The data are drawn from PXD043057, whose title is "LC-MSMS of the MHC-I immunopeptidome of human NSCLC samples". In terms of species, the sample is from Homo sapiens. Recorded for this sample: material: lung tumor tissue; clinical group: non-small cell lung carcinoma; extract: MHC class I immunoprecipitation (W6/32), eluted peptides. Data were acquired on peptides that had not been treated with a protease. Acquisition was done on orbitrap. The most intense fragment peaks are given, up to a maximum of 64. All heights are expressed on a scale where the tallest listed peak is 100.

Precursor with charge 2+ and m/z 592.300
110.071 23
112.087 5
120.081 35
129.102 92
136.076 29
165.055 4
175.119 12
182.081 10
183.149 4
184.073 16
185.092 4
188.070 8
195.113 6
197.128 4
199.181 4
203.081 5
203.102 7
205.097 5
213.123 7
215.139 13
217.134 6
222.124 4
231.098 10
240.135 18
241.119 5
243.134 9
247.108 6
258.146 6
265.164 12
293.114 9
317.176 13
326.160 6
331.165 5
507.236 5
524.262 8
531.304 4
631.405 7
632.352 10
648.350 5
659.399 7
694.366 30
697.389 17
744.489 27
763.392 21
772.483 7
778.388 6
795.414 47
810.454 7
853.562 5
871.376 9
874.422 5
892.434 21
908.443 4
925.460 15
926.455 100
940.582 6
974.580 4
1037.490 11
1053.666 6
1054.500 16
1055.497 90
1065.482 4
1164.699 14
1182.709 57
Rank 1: KEMTGIWRY
Confidence: very high
PTMs: none
Elemental formula: C54H82N14O14S
Intensity explained: 38%
Bond coverage: 6 of 8
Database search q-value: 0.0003
Source protein: Chloride intracellular channel protein 4 (CLIC4, Q9Y696)
Location: 212-220
Taxon: Homo sapiens
Stretches of unproven order: G5-I6, W7-R8
Identified fragments:
m/z 112.087: imm. R-NH3
m/z 136.076: imm. Y
m/z 182.081: y1
m/z 240.135: b2-H2O
m/z 241.119: b2-NH3
m/z 258.146: b2
m/z 507.236: y3-NH3
m/z 524.262: y3
m/z 694.366: y5
m/z 778.388: y6-NH3
m/z 795.414: y6
m/z 908.443: y7-H2O
m/z 926.455: y7
m/z 1037.490: y8-H2O
m/z 1055.497: y8